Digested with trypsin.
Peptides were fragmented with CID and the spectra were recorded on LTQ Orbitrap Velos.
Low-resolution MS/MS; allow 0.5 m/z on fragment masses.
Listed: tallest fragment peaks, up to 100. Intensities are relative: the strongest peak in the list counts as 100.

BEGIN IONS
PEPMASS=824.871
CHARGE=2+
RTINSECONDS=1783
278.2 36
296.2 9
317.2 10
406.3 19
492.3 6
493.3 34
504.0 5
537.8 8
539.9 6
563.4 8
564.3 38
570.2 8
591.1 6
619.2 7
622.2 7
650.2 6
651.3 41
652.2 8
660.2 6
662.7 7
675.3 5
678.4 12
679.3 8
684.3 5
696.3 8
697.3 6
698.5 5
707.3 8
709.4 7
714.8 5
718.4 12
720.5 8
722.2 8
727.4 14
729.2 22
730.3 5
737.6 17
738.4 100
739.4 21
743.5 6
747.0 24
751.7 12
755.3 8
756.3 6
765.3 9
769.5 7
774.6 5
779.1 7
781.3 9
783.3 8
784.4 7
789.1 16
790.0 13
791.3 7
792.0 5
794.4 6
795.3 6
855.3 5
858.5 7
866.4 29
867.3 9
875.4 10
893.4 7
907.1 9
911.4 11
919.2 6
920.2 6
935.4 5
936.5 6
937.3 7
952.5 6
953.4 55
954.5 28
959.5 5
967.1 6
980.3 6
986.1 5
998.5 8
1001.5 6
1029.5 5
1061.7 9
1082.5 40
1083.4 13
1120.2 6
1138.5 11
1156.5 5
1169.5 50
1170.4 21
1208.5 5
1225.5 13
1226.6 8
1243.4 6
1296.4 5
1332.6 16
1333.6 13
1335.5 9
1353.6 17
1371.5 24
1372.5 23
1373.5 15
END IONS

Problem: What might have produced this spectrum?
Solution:
1. GVC(cam)YSESQSSASQPR(+6) - almost certain

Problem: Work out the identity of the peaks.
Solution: 278.2 [y2] | 317.2 [b3] | 406.3 [y3] | 493.3 [y4] | 564.3 [y5] | 651.3 [y6] | 652.2 [y6 isotope] | 696.3 [b6] | 738.4 [y7] | 739.4 [y7 isotope] | 747.0 [y13++] | 765.3 [b7-H2O] | 783.3 [b7] | 866.4 [y8] | 867.3 [y8 isotope] | 893.4 [b8-H2O] | 911.4 [b8] | 935.4 [y9-H2O] | 936.5 [y9-NH3] | 953.4 [y9] | 954.5 [y9 isotope] | 980.3 [b9-H2O] | 998.5 [b9] | 1082.5 [y10] | 1083.4 [y10 isotope] | 1138.5 [b11-H2O] | 1156.5 [b11] | 1169.5 [y11] | 1170.4 [y11 isotope] | 1225.5 [b12-H2O] | 1243.4 [b12] | 1332.6 [y12] | 1333.6 [y12 isotope] | 1353.6 [b13-H2O] | 1371.5 [b13] | 1372.5 [b13 isotope]

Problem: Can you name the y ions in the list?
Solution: y2, y3, y4, y5, y6, y7, y8, y9, y10, y11, y12 and y13.

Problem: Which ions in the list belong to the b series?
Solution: b3, b6, b7, b8, b9, b11, b12 and b13.